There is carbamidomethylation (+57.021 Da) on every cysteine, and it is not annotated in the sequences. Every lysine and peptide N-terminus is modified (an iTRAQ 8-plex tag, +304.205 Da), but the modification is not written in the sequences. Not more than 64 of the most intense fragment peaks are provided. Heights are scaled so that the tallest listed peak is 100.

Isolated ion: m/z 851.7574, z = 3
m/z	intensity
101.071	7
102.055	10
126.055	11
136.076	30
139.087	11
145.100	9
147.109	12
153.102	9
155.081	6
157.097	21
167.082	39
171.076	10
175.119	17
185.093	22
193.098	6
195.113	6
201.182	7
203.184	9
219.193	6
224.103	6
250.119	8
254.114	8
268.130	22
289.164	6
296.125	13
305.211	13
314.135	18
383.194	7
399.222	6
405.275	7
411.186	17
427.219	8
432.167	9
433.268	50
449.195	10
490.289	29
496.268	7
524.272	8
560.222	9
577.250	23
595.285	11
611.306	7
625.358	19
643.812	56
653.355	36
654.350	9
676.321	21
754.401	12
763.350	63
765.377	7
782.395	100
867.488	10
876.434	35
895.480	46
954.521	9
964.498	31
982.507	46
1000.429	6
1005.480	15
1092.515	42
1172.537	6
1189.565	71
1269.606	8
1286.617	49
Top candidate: QGYELSPSTPPSELSVQCNR, probability 99%
PTMs: only the fixed ones
Molecular formula: C101[13C]7H173N30[15N]O38S
Precursor mass error: +0.8 ppm
Bond coverage: 17 of 19
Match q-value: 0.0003
Neutral mass: 2552.250 Da
Residues whose order the peaks leave open: P7-T9
Peak identities: y1 (175.12); y2 (289.16); y3 (449.20); y4 (577.25); y5 (676.32); y6 (763.35); y7 (876.43); y8 (1005.48); y9 (1092.52); y10 (1189.57); y10^2 (595.29); y11 (1286.62); y11^2 (643.81); b1 (433.27); b2 (490.29); b3 (653.36); b4 (782.40); b5 (895.48); b6 (982.51); y3-NH3 (432.17); y4-NH3 (560.22); y10-NH3 (1172.54); y11-NH3 (1269.61); b4-NH3 (765.38); b6-H2O (964.50); a1 (405.28); a3 (625.36); a4 (754.40); a5 (867.49); a6 (954.52); internal-SP-CO (157.10); internal-SP-H2O (167.08); internal-SP (185.09); internal-PP (195.11); internal-PSE-H2O (296.13); internal-PSE (314.14); internal-PSTP (383.19); internal-PPSE (411.19); internal-ELSP (427.22); internal-PPSEL (524.27); internal-PPSELS (611.31); immonium Q (101.07); immonium E (102.06); immonium Y (136.08); intact tag (305.21)

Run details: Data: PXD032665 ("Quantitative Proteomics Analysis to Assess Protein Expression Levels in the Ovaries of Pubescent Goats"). Species sampled: Capra hircus. The study compares ovarian protein abundance between prepubertal and pubertal goats of an indigenous breed to find proteins linked to puberty onset. Left ovaries from three prepubertal and three pubertal goats were labelled with iTRAQ, pooled and analysed together by LC-MS/MS. Experimental condition: strain: Anhui white goat; material: ovary; itraq mix: prepubertal and pubertal ovaries. Digestion: trypsin. Instrument = Q Exactive HF.